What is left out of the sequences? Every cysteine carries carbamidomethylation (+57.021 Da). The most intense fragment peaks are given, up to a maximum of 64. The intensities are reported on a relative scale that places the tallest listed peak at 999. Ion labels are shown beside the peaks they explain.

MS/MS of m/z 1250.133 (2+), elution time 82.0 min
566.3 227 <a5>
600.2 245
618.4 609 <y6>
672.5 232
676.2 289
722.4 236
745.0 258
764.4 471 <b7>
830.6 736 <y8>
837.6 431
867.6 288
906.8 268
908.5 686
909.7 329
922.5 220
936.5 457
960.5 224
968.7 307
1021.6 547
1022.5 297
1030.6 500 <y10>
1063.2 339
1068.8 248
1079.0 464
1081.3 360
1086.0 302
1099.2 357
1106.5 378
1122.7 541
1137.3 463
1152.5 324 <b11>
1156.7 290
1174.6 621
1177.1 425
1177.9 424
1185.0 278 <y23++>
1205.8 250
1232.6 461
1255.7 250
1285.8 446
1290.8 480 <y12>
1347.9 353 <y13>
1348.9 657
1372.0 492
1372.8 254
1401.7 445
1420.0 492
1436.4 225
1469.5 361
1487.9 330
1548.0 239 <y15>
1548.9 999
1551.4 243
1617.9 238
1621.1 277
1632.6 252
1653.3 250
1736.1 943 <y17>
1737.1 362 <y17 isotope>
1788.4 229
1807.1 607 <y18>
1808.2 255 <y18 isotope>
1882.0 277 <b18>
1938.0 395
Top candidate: MDTDMVAGMEAGLFTVLVLSGITK - high
Modifications: none
Formula: C109H183N25O35S3
Theoretical neutral mass: 2498.2471 Da
Explained intensity: 27%
Cleavages seen: 9 of 23
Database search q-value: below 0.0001
From protein: HAD family hydrolase (H641_05761, U1EXL8)
Protein's organism: Cutibacterium granulosum
Residues the ladder does not order: D2-V6, G8-M9, E10-A11, L13-F14, T15-V16, L17-V18, L19-K24

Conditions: Source species: Cutibacterium granulosum DSM 20700. The peptides result from digestion with trypsin. The instrument was Orbitrap Fusion Lumos, and the fragmentation method was CID. The fragment scans are low resolution (about ±0.5 m/z).